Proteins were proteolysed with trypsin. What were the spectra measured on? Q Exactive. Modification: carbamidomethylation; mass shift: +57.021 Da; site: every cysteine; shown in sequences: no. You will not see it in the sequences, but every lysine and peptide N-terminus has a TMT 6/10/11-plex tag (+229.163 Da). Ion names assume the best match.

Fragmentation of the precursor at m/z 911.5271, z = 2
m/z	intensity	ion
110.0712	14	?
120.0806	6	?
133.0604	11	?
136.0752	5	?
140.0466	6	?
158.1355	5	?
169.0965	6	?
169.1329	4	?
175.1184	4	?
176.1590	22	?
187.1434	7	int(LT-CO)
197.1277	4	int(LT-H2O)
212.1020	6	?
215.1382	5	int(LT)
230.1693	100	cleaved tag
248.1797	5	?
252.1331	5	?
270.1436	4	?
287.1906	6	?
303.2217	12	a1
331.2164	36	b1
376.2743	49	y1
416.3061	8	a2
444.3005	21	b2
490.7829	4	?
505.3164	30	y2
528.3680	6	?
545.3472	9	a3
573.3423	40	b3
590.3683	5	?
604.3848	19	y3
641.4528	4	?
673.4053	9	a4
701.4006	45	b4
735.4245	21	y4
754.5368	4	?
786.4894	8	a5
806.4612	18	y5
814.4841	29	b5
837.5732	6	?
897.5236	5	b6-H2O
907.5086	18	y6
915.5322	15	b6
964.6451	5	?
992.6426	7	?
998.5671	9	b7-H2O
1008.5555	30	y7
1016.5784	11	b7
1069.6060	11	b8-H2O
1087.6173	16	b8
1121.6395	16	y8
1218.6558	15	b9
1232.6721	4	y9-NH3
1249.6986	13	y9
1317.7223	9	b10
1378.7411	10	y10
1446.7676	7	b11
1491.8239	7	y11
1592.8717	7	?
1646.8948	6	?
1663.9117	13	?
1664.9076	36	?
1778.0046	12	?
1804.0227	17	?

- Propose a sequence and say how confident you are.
  TLEQLTTAMVEK
Reliability: confident

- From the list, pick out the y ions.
  y1, y2, y3, y4, y5, y6, y7, y8, y9, y10 and y11.

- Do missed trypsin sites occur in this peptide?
  No site was missed.